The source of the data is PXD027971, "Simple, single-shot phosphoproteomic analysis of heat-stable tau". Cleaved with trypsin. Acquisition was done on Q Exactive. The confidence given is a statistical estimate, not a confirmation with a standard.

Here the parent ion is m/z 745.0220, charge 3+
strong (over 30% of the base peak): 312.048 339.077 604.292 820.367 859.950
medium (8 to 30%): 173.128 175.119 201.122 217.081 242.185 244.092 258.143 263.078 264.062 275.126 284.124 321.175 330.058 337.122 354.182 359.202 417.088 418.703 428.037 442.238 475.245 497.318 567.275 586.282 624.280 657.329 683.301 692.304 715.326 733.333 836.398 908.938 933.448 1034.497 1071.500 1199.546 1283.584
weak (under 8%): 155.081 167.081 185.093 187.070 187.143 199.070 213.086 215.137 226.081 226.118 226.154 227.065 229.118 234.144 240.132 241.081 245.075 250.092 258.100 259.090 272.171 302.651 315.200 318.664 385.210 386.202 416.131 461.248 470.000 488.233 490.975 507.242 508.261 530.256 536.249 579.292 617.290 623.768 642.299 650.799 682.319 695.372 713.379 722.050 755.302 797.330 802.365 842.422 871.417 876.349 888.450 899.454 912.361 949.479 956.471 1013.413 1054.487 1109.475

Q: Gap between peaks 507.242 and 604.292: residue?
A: Difference 97.050, in line with proline (P) (residue mass 97.053).

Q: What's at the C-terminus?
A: K, lysine.

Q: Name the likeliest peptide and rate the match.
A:
- IKVENEENDQTLSEPGESSK, very strong, 99%

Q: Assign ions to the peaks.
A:
234.144,y2
242.185,b2
284.124,int. EPG
302.651,y6^2
321.175,y3
507.242,y5
536.249,b9^2
586.282,y6-H2O
604.292,y6
650.799,b11^2
695.372,b6-H2O
713.379,b6
715.326,y7-H2O
733.333,y7
802.365,y8-H2O
820.367,y8
842.422,b7
933.448,y9
956.471,b8
1034.497,y10
1071.500,b9
1199.546,b10
1283.584,b11-NH3

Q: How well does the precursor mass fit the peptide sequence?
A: The deviation from the calculated m/z of 745.0204 is +2.2 ppm.

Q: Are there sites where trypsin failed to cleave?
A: 1 (after K2).